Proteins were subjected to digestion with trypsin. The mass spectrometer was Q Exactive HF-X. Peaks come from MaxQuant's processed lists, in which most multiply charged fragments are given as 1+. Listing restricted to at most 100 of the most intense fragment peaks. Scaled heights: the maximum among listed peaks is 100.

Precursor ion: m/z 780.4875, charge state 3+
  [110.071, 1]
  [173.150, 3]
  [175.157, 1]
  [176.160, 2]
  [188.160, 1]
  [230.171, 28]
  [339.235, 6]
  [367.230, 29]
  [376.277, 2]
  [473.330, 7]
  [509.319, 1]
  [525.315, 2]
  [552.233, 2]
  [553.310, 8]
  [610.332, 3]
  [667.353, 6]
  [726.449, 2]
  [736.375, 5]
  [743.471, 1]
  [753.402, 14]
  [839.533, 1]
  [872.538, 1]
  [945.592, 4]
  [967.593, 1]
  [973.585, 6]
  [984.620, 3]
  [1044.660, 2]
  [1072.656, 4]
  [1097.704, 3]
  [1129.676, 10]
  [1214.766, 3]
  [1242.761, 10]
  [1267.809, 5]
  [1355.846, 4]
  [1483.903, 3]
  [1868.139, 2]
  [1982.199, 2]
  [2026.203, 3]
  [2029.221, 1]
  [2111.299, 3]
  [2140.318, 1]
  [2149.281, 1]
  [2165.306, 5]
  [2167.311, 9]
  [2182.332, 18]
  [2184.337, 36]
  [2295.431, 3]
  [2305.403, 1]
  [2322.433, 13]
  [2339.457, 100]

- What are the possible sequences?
  (tmt)-GK(tmt)NNTVGLIQLNRPK(tmt)
Chance of being right: 99%

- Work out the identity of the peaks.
  230.171 = intact tag | 376.277 = y1 | 473.330 = y2 | 726.449 = y4-NH3 | 743.471 = y4 | 839.533 = y5-NH3 | 872.538 = b4 | 945.592 = a5 | 967.593 = y6-NH3 | 973.585 = b5 | 984.620 = y6 | 1044.660 = a6 | 1072.656 = b6 | 1097.704 = y7 | 1129.676 = b7 | 1214.766 = a8 | 1242.761 = b8 | 1267.809 = y9 | 1355.846 = b9 | 1483.903 = b10 | 2339.457 = p

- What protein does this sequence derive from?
  Enoyl-CoA hydratase, mitochondrial (ECHS1, P30084), residues 42 to 56.

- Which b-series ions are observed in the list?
  b4, b5, b6, b7, b8, b9 and b10.